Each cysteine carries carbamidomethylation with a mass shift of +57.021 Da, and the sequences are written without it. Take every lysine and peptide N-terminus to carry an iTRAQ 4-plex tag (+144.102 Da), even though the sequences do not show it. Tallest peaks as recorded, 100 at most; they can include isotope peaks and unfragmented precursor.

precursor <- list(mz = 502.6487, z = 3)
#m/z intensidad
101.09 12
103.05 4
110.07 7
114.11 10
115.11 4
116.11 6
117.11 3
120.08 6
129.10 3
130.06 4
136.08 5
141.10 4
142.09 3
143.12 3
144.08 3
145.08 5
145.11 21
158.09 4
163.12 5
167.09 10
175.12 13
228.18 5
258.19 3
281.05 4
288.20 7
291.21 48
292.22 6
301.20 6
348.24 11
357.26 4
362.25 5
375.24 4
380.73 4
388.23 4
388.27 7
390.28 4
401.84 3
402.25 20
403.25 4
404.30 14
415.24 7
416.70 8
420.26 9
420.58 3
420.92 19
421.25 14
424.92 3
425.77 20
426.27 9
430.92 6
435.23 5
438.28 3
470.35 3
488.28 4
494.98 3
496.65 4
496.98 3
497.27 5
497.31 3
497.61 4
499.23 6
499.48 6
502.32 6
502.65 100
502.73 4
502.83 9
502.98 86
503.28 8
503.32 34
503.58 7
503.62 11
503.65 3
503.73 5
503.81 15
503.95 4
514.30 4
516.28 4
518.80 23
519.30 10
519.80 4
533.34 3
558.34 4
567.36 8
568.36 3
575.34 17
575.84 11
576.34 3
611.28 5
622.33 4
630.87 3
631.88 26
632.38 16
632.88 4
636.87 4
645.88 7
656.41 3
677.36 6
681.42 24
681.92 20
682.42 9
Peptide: VLLGETGKEK, probability 99%
PTMs: only the fixed ones
Molecular formula: C59[13C]9H120N15[15N]3O19
Precursor mass error: +3.5 ppm
Bond coverage: 7 of 9
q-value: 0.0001
Taxon: Homo sapiens
Neutral mass: 1504.924 Da
Order not shown by the fragments: G4-E5, G7-K8
Annotation: tag reporter 114.11, tag reporter 115.11, tag reporter 116.11, tag reporter 117.11, whole tag 145.11, y1 291.21, y1 isotope 292.22, b2 357.26, y4++ 375.24, y2-H2O 402.25, y2-H2O isotope 403.25, y2 420.26, y5++ 425.77, y5++ isotope 426.27, b3 470.35, precursor-H2O+++ 496.65, precursor-H2O+++ isotope 496.98, precursor-H2O+++ 2nd isotope 497.31, precursor+++ 502.65, precursor+++ isotope 502.98, precursor+++ 2nd isotope 503.32, precursor+++ 3rd isotope 503.65, y7++ 518.80, y7++ isotope 519.30, y7++ 2nd isotope 519.80, y8++ 575.34, y8++ isotope 575.84, y8++ 2nd isotope 576.34, y9++ 631.88, y9++ isotope 632.38, y9++ 2nd isotope 632.88, b5 656.41

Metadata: Taxon: Homo sapiens. The proteins had been digested by trypsin. Recorded with HCD fragmentation (instrument: LTQ Orbitrap).